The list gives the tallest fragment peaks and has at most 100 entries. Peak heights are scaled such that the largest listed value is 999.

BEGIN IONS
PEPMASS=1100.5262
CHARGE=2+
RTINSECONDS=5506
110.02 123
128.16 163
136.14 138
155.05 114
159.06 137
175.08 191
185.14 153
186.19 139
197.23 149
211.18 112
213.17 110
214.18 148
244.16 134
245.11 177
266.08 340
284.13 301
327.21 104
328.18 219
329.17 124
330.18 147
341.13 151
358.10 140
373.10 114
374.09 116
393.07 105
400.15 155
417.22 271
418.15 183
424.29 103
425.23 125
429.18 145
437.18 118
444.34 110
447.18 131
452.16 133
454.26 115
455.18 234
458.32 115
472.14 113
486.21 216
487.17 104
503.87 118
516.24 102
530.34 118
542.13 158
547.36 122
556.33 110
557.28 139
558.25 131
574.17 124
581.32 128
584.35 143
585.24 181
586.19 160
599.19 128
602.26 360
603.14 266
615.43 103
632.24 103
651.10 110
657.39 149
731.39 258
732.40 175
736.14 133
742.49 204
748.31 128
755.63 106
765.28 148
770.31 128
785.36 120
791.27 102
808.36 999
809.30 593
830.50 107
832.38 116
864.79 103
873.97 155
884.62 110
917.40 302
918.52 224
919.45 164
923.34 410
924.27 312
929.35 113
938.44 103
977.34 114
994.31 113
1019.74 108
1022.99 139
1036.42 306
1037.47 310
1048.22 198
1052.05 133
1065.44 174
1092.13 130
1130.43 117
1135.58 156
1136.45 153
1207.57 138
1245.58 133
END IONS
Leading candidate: (+42.01)-LQGNFYNDAVIDPYMLER
Probability correct: 0.90
Theoretical neutral mass: 2199.0307 Da
Backbone bonds with an ion: 13 of 17
Precursor neutral mass: 2199.038 Da
Order taken from the database: N7-D8, P13-M15, L16-E17
Marked peaks: a1 at 128.16; immonium Y at 136.14; y1 at 175.08; b2-H2O at 266.08; b2 at 284.13; b3 at 341.13; y3-NH3 at 400.15; y3 at 417.22; b4-H2O at 437.18; b4 at 455.18; b5-NH3 at 585.24; b5 at 602.26; b6-NH3 at 748.31; b6 at 765.28; y6 at 808.36; y6 13C at 809.30; y7 at 923.34; b8-NH3 at 977.34; b8 at 994.31; y17^2 at 1022.99; y8 at 1036.42; a9 at 1037.47; b9 at 1065.44; y9 at 1135.58

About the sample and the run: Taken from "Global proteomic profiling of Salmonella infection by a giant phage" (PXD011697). The sample was obtained from Salmonella phage SPN3US. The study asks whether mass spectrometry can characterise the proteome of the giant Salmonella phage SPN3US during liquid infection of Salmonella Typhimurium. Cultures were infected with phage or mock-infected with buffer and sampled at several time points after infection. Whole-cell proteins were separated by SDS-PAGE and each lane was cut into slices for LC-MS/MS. The sample: material: cells; medium: M9CA medium with glucose. The protease here was trypsin. The spectra were recorded on Orbitrap Fusion Lumos. Expect fragment mass errors of up to 0.5 m/z.